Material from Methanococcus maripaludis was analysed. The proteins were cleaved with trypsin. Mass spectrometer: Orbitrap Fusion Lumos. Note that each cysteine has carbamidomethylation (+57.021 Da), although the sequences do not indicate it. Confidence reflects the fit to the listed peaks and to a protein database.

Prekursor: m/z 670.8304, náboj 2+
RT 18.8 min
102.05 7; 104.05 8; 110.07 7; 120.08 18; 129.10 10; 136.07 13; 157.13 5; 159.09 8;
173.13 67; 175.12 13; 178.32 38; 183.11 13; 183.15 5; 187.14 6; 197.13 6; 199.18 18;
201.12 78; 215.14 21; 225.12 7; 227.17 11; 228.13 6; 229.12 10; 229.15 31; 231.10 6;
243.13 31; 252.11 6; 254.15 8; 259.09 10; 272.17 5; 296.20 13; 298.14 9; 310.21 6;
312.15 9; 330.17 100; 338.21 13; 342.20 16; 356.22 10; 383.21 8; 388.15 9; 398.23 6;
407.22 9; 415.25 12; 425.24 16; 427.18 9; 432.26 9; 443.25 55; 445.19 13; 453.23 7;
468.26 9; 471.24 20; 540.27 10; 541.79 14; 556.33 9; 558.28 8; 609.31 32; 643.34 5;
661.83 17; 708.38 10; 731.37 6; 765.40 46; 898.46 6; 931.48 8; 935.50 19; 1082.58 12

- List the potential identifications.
  EEFGIGVHEAPR
Probability correct: 99%

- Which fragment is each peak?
  175.12 y1 +R; 272.17 y2 +P; 609.31 y5 +HEA; 708.38 y6 +V; 765.40 y7 +G; 383.21 y7^2; 935.50 y9 +GI; 468.26 y9^2; 1082.58 y10 +F; 541.79 y10^2; 259.09 b2 +EE; 388.15 b3-H2O; 102.05 a1; 231.10 a2; 661.83 precursor-H2O^2; 228.13 GIG internal; 298.14 EAP internal; 110.07 immonium H; 120.08 immonium F

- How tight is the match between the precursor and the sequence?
  Calculation gives m/z 670.8333, hence an error of -4.3 ppm.

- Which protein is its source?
  Coenzyme F420 hydrogenase subunit alpha (fruA, A0A2L1CBU4), residues 327 to 338 (other genes whose proteins hold it: 4).